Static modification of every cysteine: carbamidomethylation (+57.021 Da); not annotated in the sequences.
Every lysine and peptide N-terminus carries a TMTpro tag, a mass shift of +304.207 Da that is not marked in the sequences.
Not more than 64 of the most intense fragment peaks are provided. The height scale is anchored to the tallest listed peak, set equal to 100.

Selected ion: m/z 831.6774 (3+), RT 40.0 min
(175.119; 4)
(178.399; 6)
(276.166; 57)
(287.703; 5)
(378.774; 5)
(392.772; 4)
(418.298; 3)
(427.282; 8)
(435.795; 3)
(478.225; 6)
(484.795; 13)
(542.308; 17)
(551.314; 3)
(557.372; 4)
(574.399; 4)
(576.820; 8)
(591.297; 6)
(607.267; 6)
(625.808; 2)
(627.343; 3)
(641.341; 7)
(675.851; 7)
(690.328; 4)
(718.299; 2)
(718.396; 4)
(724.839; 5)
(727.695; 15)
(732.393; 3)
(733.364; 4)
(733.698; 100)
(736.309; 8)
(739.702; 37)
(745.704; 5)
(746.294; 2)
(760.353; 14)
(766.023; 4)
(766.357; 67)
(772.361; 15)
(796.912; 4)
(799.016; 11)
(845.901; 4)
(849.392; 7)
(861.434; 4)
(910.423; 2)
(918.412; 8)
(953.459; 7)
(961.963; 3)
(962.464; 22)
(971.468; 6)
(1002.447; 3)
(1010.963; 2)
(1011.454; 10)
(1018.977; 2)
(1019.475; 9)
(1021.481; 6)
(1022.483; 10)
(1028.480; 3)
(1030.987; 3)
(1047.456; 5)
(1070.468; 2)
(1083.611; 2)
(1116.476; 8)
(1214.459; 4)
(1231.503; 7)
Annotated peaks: 175.119 y1, 276.166 y2, 478.225 y4, 607.267 y5, 736.309 y6, 849.392 y7, 418.298 b1, 574.399 b2, 287.703 b2(2+), 392.772 b4(2+), 591.297 b7(2+), 718.299 y6-H2O, 918.412 y8-H3PO4, 1047.456 y9-H3PO4, 1214.459 y10-H3PO4, 557.372 b2-NH3, 427.282 b5-H3PO4(2+), 484.795 b6-H3PO4(2+), 1083.611 b7-H3PO4, 542.308 b7-H3PO4(2+), 625.808 b8-H3PO4(2+), 690.328 b9-H3PO4(2+), 799.016 p-H3PO4(3+)
Peptide call: LRPIS(ph)DDS(ph)ES(ph)IEESDTR (prob. 99%)
Mods: phosphorylation on S5, phosphorylation on S8 and phosphorylation on S10
Share of listed intensity explained: 30%
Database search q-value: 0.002

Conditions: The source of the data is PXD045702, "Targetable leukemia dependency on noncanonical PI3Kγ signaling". Sampled organism(s): Homo sapiens. Sample details: extract: phosphopeptide enrichment (Fe-NTA). Proteins were digested with trypsin. For these measurements the instrument was Orbitrap Fusion Lumos and fragmentation was done by HCD.